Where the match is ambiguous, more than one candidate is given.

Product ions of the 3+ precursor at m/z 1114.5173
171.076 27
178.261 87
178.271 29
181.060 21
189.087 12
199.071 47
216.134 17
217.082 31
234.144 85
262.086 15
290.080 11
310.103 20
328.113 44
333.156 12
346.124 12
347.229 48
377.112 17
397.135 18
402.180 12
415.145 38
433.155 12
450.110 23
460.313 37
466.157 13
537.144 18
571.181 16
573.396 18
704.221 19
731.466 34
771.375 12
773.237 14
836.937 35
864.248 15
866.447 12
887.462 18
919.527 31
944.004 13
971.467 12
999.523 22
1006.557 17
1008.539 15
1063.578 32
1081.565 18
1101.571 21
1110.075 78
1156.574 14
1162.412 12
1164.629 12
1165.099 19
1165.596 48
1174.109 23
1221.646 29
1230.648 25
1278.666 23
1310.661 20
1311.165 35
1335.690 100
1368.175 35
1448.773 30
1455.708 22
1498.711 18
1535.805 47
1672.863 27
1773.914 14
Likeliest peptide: ESESC[+71.0371]DC[+57.0215]LQGFQLTHSLGGGTGSGMGTLLISK (0.90)
PTMs: propionamide on C5 and carbamidomethylation on C7
Elemental formula: C138H225N39O51S3
Precursor mass error: -2.2 ppm
Bond coverage: 26 of 31
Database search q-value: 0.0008
Protein match: Tubulin beta chain (TUBB2B, A0A8I5QZK9)
Protein positions: 130-161
Observed mass: 3340.530 Da
Order taken from the database: E1-S2, F11-Q12, G24-M25, G26-T27, S31-K32
Marked peaks:
189.087 a2
199.071 b2-H2O
216.134 y2-H2O
217.082 b2
234.144 y2
262.086 int(SC[+71.0371])
290.080 int(C[+71.0371]D)
328.113 b3-H2O
333.156 int(QGF)
346.124 b3
347.229 y3
377.112 int(SC[+71.0371]D)
402.180 int(C[+57.0215]LQ)
415.145 b4-H2O
433.155 b4
450.110 int(C[+71.0371]DC[+57.0215])
460.313 y4
537.144 int(SC[+71.0371]DC[+57.0215])
573.396 y5
704.221 b6-H2O
731.466 y7
836.937 y18²⁺
864.248 b7-H2O
887.462 y19²⁺
919.527 y9
944.004 y20²⁺
999.523 y21-NH3²⁺
1006.557 y10
1063.578 y11
1081.565 y22²⁺
1101.571 y23-NH3²⁺
1110.075 y23²⁺
1162.412 b10-H2O
1164.629 y12
1165.099 y24-H2O²⁺
1165.596 y24-NH3²⁺
1174.109 y24²⁺
1221.646 y13
1230.648 y25²⁺
1278.666 y14
1310.661 y26²⁺
1311.165 y26²⁺ iso1
1335.690 y15
1368.175 y27²⁺
1448.773 y16
1498.711 y29²⁺
1535.805 y17
1672.863 y18
1773.914 y19

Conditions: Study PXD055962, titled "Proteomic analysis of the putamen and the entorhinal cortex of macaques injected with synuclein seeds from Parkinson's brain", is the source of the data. Experimental condition: organism: Papio (baboon). The proteins had been digested by trypsin. Fragmentation: HCD; instrument: Orbitrap Fusion Lumos.